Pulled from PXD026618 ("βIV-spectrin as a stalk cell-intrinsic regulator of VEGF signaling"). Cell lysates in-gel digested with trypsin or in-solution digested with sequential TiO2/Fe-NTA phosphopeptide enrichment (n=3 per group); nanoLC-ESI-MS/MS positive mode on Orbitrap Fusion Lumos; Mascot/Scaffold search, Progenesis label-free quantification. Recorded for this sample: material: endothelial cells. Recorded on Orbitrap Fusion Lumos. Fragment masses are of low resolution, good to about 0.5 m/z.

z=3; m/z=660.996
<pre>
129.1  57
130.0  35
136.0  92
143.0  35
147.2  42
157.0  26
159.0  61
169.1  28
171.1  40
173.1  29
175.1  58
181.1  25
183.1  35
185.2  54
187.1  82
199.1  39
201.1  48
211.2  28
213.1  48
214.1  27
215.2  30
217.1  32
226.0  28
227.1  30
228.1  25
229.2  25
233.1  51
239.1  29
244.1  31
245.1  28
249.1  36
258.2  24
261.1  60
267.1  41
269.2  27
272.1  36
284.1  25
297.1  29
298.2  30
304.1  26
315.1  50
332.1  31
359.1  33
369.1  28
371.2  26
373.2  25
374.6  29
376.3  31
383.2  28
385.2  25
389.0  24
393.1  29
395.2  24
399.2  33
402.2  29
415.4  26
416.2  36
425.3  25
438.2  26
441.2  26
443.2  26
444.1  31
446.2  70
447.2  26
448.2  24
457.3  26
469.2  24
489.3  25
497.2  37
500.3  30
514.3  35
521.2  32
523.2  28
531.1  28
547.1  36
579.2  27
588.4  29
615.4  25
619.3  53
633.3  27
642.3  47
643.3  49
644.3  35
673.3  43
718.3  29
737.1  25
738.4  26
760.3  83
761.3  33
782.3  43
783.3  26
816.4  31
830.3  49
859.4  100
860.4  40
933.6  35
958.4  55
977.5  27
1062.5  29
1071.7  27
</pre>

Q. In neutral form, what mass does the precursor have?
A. 1979.966 Da, i.e. (m/z − 1.00728) × 3.

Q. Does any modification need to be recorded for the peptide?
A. Yes: oxidation on M3.

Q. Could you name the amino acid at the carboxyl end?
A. Arginine, symbol R.

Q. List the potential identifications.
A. DLM(+15.99)ENYQIVVSNLAAER
Estimated confidence: almost certain
Next best: none

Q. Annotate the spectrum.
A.
- Y immonium, 136.0
- y1+, 175.1
- a2+, 201.1
- b2+, 229.2
- y2+, 304.1
- y4+, 446.2
- y4+ isotope, 447.2
- b5+, 619.3
- y6+, 673.3
- y7+, 760.3
- y7+ isotope, 761.3
- b6+, 782.3
- b6+ isotope, 783.3
- y8+, 859.4
- y8+ isotope, 860.4
- y16++, 933.6
- y9+, 958.4
- y10+, 1071.7

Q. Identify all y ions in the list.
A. y1, y2, y4, y6, y7, y8, y9, y10 and y16.

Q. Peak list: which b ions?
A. b2, b5 and b6.

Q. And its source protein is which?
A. Unconventional myosin-IXb (Myo9b, Q9QY06), residues 1523 to 1539.

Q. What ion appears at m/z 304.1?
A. That's y2+ at m/z 304.1, in other words the last 2 residues (ER), charge 1+.